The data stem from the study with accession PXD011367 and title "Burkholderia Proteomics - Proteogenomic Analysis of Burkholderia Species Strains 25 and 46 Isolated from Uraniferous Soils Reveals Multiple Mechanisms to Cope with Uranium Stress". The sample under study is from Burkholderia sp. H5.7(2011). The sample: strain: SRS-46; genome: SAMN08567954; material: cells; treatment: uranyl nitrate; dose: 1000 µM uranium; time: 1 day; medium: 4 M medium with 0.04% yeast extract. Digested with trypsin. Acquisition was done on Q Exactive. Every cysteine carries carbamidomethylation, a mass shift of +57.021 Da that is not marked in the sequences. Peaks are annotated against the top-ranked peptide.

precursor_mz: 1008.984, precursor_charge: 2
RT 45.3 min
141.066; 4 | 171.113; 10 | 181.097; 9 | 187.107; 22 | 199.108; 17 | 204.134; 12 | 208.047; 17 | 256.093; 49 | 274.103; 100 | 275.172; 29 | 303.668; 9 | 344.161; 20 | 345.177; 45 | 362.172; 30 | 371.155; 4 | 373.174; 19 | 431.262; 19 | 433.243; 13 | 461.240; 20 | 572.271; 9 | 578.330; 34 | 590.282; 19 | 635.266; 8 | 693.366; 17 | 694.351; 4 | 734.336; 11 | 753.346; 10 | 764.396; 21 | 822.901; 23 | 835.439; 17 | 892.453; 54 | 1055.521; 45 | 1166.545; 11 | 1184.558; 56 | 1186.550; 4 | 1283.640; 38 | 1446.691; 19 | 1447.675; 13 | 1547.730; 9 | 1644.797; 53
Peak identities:
ion	m/z
y2+	204.134
y3+	275.172
y5+	431.262
y6+	578.330
y7+	693.366
y8+	764.396
y9+	835.439
y10+	892.453
y11+	1055.521
y12+	1184.558
y13+	1283.640
y14+	1446.691
y15+	1547.730
y16+	1644.797
y16++	822.901
b3+	274.103
b4+	373.174
b7+	734.336
y2-NH3+	187.107
y12-H2O+	1166.545
b2-H2O+	141.066
b3-H2O+	256.093
a4+	345.177
internal-VA	171.113
internal-PT-H2O	181.097
internal-PT	199.108
internal-PTY-H2O	344.161
internal-PTY	362.172
internal-VPTY	461.240
internal-PTYVE	590.282
internal-PTYVEY	753.346
Candidates:
1. ASDVPTYVEYGAADFGVAGK 99%
Calculated monoisotopic mass: 2015.9476 Da | Observed mass: 2015.953 Da | Order not shown by the fragments: A1-D3, G16-V17, G19-K20